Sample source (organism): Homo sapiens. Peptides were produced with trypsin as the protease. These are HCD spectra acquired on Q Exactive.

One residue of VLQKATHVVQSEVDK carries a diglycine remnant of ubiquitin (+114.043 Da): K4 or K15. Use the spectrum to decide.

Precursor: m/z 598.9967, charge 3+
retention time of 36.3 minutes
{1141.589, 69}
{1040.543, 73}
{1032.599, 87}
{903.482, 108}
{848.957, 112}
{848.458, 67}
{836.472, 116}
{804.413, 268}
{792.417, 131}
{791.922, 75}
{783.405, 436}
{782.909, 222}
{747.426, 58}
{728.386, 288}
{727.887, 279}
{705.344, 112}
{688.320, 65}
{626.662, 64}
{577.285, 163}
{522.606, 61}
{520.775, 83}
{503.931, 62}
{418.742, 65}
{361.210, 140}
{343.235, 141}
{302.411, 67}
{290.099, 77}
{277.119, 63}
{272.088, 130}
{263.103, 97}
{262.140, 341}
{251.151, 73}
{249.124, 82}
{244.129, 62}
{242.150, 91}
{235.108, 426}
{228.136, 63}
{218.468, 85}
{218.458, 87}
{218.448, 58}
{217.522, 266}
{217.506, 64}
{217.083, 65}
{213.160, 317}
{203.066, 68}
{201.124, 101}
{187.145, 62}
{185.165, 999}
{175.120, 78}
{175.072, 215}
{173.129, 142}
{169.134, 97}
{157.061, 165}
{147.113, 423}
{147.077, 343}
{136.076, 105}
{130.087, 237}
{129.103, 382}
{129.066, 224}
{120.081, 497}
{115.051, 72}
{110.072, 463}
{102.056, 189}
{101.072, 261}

Fits K4, not K15: y1 at 147.113, y2 at 262.140 and y7 at 804.413. Site = K4; peptide = VLQK(+114.04)ATHVVQSEVDK.

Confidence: 0.99
What each peak is: 101.072: immonium Q | 102.056: immonium E | 110.072: immonium H | 129.103: y1-H2O | 130.087: y1-NH3 | 147.113: y1 | 185.165: a2 | 213.160: b2 | 217.083: internal SE | 228.136: internal VQ | 242.150: internal LQ | 244.129: y2-H2O | 262.140: y2 | 361.210: y3 | 520.775: y9²⁺ | 577.285: y5 | 688.320: y6-NH3 | 705.344: y6 | 727.887: y12²⁺ | 728.386: y12²⁺+i | 782.909: y13-H2O²⁺ | 783.405: y13-NH3²⁺ | 791.922: y13²⁺ | 792.417: y13²⁺+i | 804.413: y7 | 848.458: y14²⁺ | 848.957: y14²⁺+i | 903.482: y8 | 1040.543: y9 | 1141.589: y10